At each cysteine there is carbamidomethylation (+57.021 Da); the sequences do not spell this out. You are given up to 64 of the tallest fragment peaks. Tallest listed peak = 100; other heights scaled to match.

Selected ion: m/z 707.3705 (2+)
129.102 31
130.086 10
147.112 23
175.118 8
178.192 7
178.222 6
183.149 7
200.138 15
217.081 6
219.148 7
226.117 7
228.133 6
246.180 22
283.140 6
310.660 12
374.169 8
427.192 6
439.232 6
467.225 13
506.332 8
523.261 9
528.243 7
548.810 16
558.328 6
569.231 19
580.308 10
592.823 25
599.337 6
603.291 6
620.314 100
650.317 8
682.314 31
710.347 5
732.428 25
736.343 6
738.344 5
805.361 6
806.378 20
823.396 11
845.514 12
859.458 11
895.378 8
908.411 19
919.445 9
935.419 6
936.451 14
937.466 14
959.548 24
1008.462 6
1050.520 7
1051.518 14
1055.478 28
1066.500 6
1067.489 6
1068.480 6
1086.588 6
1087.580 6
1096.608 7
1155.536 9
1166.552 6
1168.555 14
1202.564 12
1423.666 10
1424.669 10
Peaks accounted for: 147.112 is y1 +K | 246.180 is y2 +V | 506.332 is y4 +FI | 732.428 is y6 +PE | 845.514 is y7 +L | 959.548 is y8 +N | 1096.608 is y9 +H | 548.810 is y9(2+) | 599.337 is y10(2+) +T | 217.081 is b2 +DT | 569.231 is b5 +THN | 682.314 is b6 +L | 908.411 is b8 +PE | 1055.478 is b9 +F | 528.243 is b9(2+) | 1168.555 is b10 +I | 129.102 is y1-H2O | 130.086 is y1-NH3 | 374.169 is int. PEF
Assignment: DTTHNLPEFIVK - high
PTMs: none
Elemental formula: C64H100N16O20
Calculated mass: 1412.7300 Da
From protein: Plexin-B2 (PLXNB2, O15031)
Apparently also in the isolation window: SELHIENLNMEADPGQYR, charge 3, m/z 706.00; its peaks: 175.118 is y1 | 467.225 is b4 | 523.261 is y4 | 580.308 is b5 | 620.314 is y5 | 806.378 is y7 | 823.396 is b7 | 935.419 is y8 | 1050.520 is b9

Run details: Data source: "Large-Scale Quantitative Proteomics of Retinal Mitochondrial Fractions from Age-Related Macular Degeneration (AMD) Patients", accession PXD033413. The sample material stems from Homo sapiens. Recorded for this sample: material: retinal pigment epithelium, organelle-enriched fraction; clinical group: early AMD (Minnesota Grading System stage 2). The digestion used trypsin. MS/MS acquired on Orbitrap Fusion Lumos.